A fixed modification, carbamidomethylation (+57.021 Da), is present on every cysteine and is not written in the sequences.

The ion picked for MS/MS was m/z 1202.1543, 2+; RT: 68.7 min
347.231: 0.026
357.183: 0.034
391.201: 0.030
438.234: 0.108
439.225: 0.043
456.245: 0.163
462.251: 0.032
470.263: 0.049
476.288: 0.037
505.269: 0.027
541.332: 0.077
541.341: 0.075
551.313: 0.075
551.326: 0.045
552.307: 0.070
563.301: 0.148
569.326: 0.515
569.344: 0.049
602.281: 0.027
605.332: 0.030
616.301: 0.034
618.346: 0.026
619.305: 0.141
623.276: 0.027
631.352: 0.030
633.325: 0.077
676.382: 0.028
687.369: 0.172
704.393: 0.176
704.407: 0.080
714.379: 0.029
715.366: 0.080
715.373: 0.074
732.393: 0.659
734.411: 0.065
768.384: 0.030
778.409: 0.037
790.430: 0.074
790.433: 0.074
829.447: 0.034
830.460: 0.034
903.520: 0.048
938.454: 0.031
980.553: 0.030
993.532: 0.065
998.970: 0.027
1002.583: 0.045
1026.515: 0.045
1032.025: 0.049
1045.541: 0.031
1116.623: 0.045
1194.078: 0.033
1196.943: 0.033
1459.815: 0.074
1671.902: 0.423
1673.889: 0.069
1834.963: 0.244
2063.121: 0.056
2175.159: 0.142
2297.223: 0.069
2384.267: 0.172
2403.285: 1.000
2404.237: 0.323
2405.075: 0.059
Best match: EVINLYPN[Deamidated]PFVNVINITDISK
Probability: 98%
Elemental formula: C111H175N25O34
Theoretical neutral mass: 2402.2733 Da
Precursor mass error: +8.6 ppm
Intensity explained: 65%
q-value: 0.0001
Protein match: T9SS C-terminal target domain-containing protein (D1632_13480, A0A3M7L7M7)
Protein's organism: Chryseobacterium nematophagum
Residues whose order the peaks leave open: E1-V2, I3-N4, P9-V11, I19-K21
Fragment assignments: 2403.285 [prec]; 732.393 [b6]; 569.326 [b5]; 1671.902 [y15]; 1834.963 [y16]; 704.393 [a6]; 456.245 [b4]; 563.301 [y5]; 2175.159 [y19]; 438.234 [b4-H2O]; 715.366 [b6-NH3]; 541.332 [a5]; 551.313 [b5-H2O]; 1459.815 [y13]; 790.430 [y7]; 552.307 [b5-NH3]; 903.520 [y8]; 1002.583 [y9]; 1116.623 [y10]; 439.225 [b4-NH3]; 829.447 [b7]; 462.251 [y4]; 391.201 [int. NLY]; 714.379 [b6-H2O]; 676.382 [y6]; 347.231 [y3]

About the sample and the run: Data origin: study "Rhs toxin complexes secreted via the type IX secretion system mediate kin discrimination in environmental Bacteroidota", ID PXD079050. The biological material was derived from Chryseobacterium nematophagum. Experimental condition: material: culture supernatant (secreted proteins); genotype: wild type; time: overnight culture; extract: TCA precipitation. The peptides come from proteins digested with trypsin. MS/MS acquired on timsTOF HT.